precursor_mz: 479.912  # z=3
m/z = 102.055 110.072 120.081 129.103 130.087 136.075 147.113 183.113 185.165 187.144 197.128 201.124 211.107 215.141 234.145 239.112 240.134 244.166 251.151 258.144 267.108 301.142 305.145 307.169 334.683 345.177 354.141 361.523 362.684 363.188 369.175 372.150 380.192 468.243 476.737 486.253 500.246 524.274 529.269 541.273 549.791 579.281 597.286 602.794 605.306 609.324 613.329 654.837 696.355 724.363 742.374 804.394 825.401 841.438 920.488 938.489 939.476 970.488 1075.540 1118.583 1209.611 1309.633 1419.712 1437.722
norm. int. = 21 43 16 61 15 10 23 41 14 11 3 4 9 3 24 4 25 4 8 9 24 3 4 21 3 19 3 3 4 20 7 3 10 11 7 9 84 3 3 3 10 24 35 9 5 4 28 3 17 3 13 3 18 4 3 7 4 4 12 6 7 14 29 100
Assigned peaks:
147.113 → y1 +K
234.145 → y2 +S
363.188 → y3 +E
500.246 → y4 +H
613.329 → y5 +I
307.169 → y5^2
742.374 → y6 +E
841.438 → y7 +V
970.488 → y8 +E
549.791 → y9^2 +K
211.107 → b2 +(-17.03)-QV
468.243 → b4 +EK
597.286 → b5 +E
696.355 → b6 +V
825.401 → b7 +E
938.489 → b8 +I
1075.540 → b9 +H
602.794 → b10^2 +E
129.103 → y1-H2O
130.087 → y1-NH3
345.177 → y3-H2O
724.363 → y6-H2O
362.684 → y6-H2O^2
476.737 → y8-H2O^2
541.273 → y9-NH3^2
1209.611 → y10-H2O
605.306 → y10-H2O^2
654.837 → y11-H2O^2
579.281 → b5-H2O
529.269 → b9-H2O^2
183.113 → a2
1437.722 → p
239.112 → int. HE-CO
240.134 → int. EK-H2O
251.151 → int. IH
258.144 → int. EK
267.108 → int. HE
354.141 → int. HES
380.192 → int. EIH
486.253 → int. VEKE
102.055 → immonium E
110.072 → immonium H
Plausible peptides:
1) (-17.03)-QVEKEVEIHESK, confident, 99%
Elemental formula: C62H100N16O23; Intensity explained: 84%; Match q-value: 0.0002; From protein: Major facilitator superfamily (MFS) profile domain-containing protein (SMACR_08038, A0A8S8ZRH2); Protein's organism: Sordaria macrospora; Precursor neutral mass: 1436.714 Da; Order taken from the database: Q1-V2

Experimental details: This sample is of Sordaria macrospora origin. Sample conditions: material: mycelium; medium: biomalt maize medium (BMM), liquid; time: 3 days growth; extract: anti-TagRFP-T pulldown, in-gel tryptic digest. The digest was prepared with trypsin. The instrument used was Q Exactive HF. Processing: isotope clusters collapsed and converted to charge 1; other peaks left as measured.